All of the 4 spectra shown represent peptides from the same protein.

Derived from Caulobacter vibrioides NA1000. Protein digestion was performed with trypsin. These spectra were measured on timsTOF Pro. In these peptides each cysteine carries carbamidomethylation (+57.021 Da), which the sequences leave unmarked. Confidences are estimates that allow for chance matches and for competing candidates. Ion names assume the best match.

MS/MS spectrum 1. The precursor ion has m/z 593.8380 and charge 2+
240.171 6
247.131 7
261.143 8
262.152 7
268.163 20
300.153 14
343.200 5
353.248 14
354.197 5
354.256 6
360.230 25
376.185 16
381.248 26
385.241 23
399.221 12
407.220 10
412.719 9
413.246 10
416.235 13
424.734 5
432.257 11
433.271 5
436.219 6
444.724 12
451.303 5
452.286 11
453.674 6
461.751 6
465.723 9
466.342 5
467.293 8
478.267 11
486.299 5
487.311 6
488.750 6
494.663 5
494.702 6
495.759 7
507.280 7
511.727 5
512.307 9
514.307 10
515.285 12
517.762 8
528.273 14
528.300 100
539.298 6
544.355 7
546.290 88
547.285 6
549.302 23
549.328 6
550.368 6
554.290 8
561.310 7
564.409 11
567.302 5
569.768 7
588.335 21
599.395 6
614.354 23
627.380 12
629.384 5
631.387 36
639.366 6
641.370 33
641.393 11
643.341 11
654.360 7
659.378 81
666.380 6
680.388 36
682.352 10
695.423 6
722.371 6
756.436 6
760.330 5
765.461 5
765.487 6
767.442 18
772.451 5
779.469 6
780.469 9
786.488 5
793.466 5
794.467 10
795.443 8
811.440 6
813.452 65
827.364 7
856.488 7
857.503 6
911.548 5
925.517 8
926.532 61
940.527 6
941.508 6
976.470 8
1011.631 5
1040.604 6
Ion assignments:
ion	m/z
y2+ +IE	261.143
y5+ +PGL	528.300
y6+ +I	641.393
y9+ +LAD	940.527
b3+ +FVL	360.230
b5+ +AD	546.290
b6+ +I	659.378
b7+ +P	756.436
b8+ +G	813.452
b9+ +L	926.532
y4-H2O+	413.246
b5-H2O+	528.273
b6-H2O+	641.370
b8-H2O+	795.443
int(IPG)	268.163
int(LAD)	300.153
int(IPGL)	381.248
int(VLAD)	399.221
Call: FVLADIPGLIE
How sure: near certain, 99%

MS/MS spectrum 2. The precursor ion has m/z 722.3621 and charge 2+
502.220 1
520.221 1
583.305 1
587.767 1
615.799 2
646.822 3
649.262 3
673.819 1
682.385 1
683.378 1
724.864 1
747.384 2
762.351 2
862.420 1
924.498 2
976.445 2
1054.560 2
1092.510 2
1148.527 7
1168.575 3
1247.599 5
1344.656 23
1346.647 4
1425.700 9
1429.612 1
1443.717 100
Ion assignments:
ion	m/z
y4+	520.221
y5+ +E	649.262
y6+ +L	762.351
y10+	1148.527
y11+ +V	1247.599
y12+ +P	1344.656
b6+	583.305
b7+ +V	682.385
b9+ +LE	924.498
b11+ +ED	1168.575
y4-H2O+	502.220
y11-NH3++	615.799
precursor+	1443.717
Call: VPVGTEVLEEDKE
How sure: near certain, 99%

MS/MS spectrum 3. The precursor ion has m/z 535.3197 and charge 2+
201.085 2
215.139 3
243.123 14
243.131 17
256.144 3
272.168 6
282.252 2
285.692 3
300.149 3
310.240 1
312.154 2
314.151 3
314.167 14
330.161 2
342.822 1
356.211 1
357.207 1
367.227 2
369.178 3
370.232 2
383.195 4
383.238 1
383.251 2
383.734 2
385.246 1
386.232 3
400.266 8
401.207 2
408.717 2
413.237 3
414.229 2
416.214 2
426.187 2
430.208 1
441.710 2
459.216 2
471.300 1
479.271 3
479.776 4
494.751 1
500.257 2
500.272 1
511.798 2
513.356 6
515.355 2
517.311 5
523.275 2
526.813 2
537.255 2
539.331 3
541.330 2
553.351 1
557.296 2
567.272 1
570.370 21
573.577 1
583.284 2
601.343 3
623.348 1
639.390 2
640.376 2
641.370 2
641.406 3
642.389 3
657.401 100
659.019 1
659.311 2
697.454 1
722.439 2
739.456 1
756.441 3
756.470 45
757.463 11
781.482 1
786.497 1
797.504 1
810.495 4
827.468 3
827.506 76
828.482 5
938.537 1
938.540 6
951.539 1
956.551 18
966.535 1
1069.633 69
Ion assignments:
ion	m/z
y2+ +PR	272.168
y3+ +K	400.266
y4+ +I	513.356
y5+ +G	570.370
y5++	285.692
y6+ +S	657.401
y7+ +V	756.470
y8+ +A	827.506
y9+ +E	956.551
b2+ +LE	243.131
b3+ +A	314.167
b4+ +V	413.237
b5+ +S	500.272
b6+ +G	557.296
y3-NH3+	383.238
y5-NH3+	553.351
y6-H2O+	639.390
y6-NH3+	640.376
y7-NH3+	739.456
y7-NH3++	370.232
y8-NH3+	810.495
y9-H2O+	938.540
a2+	215.139
precursor-NH3++	526.813
precursor+	1069.633
int(EA)	201.085
Call: LEAVSGIKPR
How sure: near certain, 99%

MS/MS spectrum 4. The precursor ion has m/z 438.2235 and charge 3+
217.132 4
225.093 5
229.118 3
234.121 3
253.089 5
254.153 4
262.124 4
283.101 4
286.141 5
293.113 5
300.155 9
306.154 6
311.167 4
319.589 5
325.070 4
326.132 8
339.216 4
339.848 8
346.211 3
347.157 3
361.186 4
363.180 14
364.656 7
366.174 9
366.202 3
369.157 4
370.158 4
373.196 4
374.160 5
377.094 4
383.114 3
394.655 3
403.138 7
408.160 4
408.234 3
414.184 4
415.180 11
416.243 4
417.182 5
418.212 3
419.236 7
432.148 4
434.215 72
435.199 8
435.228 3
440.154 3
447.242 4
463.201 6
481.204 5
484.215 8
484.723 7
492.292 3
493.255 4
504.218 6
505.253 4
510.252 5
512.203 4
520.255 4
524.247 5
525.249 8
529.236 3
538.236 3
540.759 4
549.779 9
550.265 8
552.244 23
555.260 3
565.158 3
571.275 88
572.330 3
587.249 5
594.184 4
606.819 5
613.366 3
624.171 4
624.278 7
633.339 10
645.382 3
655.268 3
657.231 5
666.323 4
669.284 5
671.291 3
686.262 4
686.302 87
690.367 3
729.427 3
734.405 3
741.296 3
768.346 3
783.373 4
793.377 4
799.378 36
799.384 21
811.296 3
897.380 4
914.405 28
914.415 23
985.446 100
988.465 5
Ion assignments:
ion	m/z
y2+ +MR	306.154
y3+ +G	363.180
y4+ +A	434.215
y5+ +H	571.275
y5++	286.141
y6+ +D	686.302
y7+ +L	799.384
y8+ +D	914.415
y9+ +A	985.446
y6-NH3+	669.284
y8-NH3+	897.380
y9-H2O++	484.215
y10-H2O++	540.759
int(DL)	229.118
int(IAD)	300.155
int(LDH)	366.174
int(ADLD)	415.180
int(DLDH)	481.204
Call: TLIADLDHAGMR
How sure: near certain, 99%

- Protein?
  GTPase Obg/CgtA (cgtA, B8GYI7).

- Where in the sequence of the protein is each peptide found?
  VPVGTEVLEEDKE (90-102), TLIADLDHAGMR (103-114), FVLADIPGLIE (209-219), LEAVSGIKPR (297-306).

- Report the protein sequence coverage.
  Coverage 13% (46/354 residues).